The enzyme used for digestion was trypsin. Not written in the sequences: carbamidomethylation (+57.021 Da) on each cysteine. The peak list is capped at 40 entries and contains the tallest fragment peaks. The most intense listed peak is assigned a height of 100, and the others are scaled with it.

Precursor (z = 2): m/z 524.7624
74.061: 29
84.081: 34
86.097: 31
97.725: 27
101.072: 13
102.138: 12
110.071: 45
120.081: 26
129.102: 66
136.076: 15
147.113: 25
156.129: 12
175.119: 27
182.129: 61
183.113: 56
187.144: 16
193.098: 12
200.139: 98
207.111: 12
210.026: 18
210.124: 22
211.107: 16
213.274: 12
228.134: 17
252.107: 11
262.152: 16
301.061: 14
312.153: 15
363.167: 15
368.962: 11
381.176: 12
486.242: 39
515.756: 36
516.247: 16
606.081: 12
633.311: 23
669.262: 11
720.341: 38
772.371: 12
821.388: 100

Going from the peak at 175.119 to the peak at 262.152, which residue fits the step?
The peaks are 87.033 apart, matching serine (S) with residue mass 87.032.

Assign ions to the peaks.
y7 821.388
a2 200.139
Imm-H 110.071
y4 486.242
y6 720.341
p-H2O(2+) 515.756
Imm-T 74.061
y1 175.119
Imm-F 120.081
y5 633.311
b2-H2O 210.124
b2 228.134
y2 262.152
p-NH3(2+) 516.247
b2-NH3 211.107
b3-NH3 312.153
a1 101.072

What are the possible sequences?
1) QVTSFSHSR 0.99

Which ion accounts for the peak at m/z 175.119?
At m/z 175.119: y1, corresponding to the last residue (R), charge 1+.

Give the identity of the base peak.
The peak at m/z 821.388 is y7: the last 7 residues (TSFSHSR), charge 1+.

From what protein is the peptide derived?
Protein ESSENTIAL FOR POTEXVIRUS ACCUMULATION 1 (EXA1, Q9FMM3), residues 238 to 246; the same sequence is also encoded elsewhere (other genes: 4).